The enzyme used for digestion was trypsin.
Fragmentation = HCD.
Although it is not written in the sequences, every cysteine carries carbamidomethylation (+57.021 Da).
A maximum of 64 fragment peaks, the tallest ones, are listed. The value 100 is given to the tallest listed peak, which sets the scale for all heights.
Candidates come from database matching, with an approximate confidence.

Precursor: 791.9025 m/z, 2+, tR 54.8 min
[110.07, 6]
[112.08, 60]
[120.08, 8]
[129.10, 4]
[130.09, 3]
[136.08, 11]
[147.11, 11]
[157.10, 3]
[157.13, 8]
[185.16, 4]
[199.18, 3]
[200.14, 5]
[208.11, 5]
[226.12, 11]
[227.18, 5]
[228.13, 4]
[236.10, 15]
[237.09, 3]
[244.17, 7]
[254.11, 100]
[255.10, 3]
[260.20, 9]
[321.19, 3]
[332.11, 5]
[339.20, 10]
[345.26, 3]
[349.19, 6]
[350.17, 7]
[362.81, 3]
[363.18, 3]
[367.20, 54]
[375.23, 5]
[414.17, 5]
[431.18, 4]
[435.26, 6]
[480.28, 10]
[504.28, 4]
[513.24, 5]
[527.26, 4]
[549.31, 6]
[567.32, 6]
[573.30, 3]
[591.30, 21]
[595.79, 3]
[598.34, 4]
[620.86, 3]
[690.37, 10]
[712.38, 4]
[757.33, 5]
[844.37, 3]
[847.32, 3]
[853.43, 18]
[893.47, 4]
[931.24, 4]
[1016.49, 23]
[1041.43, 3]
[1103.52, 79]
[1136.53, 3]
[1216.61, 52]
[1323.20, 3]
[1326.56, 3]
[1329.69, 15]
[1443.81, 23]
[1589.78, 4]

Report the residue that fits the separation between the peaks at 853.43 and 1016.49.
The gap comes to 163.06. The residue that fits is tyrosine (Y), residue mass 163.06.

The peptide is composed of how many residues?
Length: 13 residues.

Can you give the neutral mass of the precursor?
Evaluating 2 × (m/z − 1.00728) gives 1581.790 Da.

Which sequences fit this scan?
(ac)-PNIISYYVSEDLK
Reliability: 99%

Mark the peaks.
y1 = 147.11, y2 = 260.20, y3 = 375.23, y5 = 591.30, y6 = 690.37, y7 = 853.43, y8 = 1016.49, y9 = 1103.52, y10 = 1216.61, y11 = 1329.69, b2 = 254.11, b3 = 367.20, b4 = 480.28, y1-H2O = 129.10, y1-NH3 = 130.09, b2-H2O = 236.10, b2-NH3 = 237.09, b3-H2O = 349.19, b3-NH3 = 350.17, b6-H2O = 712.38, a1 = 112.08, a2 = 226.12, a3 = 339.20, II-CO internal = 199.18, NI-CO internal = 200.14, II internal = 227.18, NI internal = 228.13, SED internal = 332.11, VSED internal = 431.18, imm Y = 136.08

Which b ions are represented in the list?
b2, b3 and b4.